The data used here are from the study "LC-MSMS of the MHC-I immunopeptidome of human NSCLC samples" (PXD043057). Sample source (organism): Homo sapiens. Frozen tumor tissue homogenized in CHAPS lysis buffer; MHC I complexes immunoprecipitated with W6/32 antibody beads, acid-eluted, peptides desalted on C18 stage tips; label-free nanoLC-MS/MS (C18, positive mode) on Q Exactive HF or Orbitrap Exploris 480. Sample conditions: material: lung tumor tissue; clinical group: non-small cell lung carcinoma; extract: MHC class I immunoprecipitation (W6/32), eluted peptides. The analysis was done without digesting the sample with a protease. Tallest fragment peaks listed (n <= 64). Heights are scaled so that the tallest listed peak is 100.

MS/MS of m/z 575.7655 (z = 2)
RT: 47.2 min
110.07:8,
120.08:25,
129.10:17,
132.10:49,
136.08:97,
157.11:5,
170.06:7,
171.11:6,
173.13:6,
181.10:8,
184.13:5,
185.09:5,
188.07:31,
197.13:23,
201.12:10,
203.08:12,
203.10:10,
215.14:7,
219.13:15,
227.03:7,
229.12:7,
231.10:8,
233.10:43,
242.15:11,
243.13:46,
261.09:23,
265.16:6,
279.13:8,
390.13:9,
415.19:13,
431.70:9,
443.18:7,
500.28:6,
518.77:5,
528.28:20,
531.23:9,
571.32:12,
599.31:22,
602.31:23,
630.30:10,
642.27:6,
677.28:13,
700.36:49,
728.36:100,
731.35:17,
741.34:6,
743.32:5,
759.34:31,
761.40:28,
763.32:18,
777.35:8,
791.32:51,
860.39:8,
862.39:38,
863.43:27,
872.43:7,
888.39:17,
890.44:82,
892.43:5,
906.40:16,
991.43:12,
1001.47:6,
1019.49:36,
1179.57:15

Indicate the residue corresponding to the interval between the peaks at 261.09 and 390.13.
Here the gap is 129.04, a match for glutamate (E) with its residue mass of 129.04.

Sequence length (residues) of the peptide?
Number of residues: 9.

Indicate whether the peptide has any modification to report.
Nope.

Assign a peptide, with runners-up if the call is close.
MEEMRNVEL
Confidence: 99%

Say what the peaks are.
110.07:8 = ?,
120.08:25 = ?,
129.10:17 = ?,
132.10:49 = y1,
136.08:97 = ?,
157.11:5 = ?,
170.06:7 = ?,
171.11:6 = ?,
173.13:6 = ?,
181.10:8 = ?,
184.13:5 = ?,
185.09:5 = ?,
188.07:31 = ?,
197.13:23 = ?,
201.12:10 = ?,
203.08:12 = ?,
203.10:10 = ?,
215.14:7 = ?,
219.13:15 = ?,
227.03:7 = ?,
229.12:7 = ?,
231.10:8 = ?,
233.10:43 = a2,
242.15:11 = ?,
243.13:46 = y2-H2O,
261.09:23 = b2,
265.16:6 = ?,
279.13:8 = ?,
390.13:9 = b3,
415.19:13 = ?,
431.70:9 = ?,
443.18:7 = ?,
500.28:6 = ?,
518.77:5 = ?,
528.28:20 = ?,
531.23:9 = internal EMRN,
571.32:12 = ?,
599.31:22 = ?,
602.31:23 = ?,
630.30:10 = ?,
642.27:6 = ?,
677.28:13 = b5,
700.36:49 = ?,
728.36:100 = ?,
731.35:17 = ?,
741.34:6 = ?,
743.32:5 = ?,
759.34:31 = ?,
761.40:28 = y6,
763.32:18 = a6,
777.35:8 = ?,
791.32:51 = b6,
860.39:8 = ?,
862.39:38 = ?,
863.43:27 = ?,
872.43:7 = y7-H2O,
888.39:17 = ?,
890.44:82 = y7,
892.43:5 = ?,
906.40:16 = ?,
991.43:12 = ?,
1001.47:6 = y8-H2O,
1019.49:36 = y8,
1179.57:15 = ?

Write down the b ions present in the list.
b2, b3, b5 and b6.